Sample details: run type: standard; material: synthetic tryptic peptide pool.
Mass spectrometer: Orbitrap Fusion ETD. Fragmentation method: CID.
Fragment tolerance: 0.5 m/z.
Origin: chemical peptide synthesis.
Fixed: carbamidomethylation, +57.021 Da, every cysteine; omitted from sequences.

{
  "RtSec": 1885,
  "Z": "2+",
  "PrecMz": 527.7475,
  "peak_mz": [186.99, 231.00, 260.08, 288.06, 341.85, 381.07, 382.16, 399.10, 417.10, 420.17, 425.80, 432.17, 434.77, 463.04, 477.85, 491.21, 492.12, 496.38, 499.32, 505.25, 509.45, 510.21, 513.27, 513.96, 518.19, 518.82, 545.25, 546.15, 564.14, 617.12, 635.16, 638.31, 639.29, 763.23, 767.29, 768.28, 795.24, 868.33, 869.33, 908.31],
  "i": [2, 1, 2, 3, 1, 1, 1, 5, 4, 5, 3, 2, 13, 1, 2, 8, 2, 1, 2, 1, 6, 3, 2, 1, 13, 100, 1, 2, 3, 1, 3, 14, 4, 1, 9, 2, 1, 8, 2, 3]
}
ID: DATEFACLK - 0.99
Mods: only the fixed ones
Monoisotopic mass: 1053.4801 Da
Precursor mass error: +0.3 ppm
Explained intensity: 81%
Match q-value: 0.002
Termini: one end was not made by the enzyme
Residues the ladder does not order: D1-A2
Labelled peaks: 186.99 (b2) | 288.06 (b3) | 399.10 (b4-H2O) | 417.10 (b4) | 420.17 (y3) | 425.80 (y7-H2O++) | 434.77 (y7++) | 491.21 (y4) | 492.12 (y4 13C) | 518.82 (parent-H2O++) | 564.14 (b5) | 635.16 (b6) | 638.31 (y5) | 639.29 (y5 13C) | 767.29 (y6) | 768.28 (y6 13C) | 795.24 (b7) | 868.33 (y7) | 869.33 (y7 13C) | 908.31 (b8)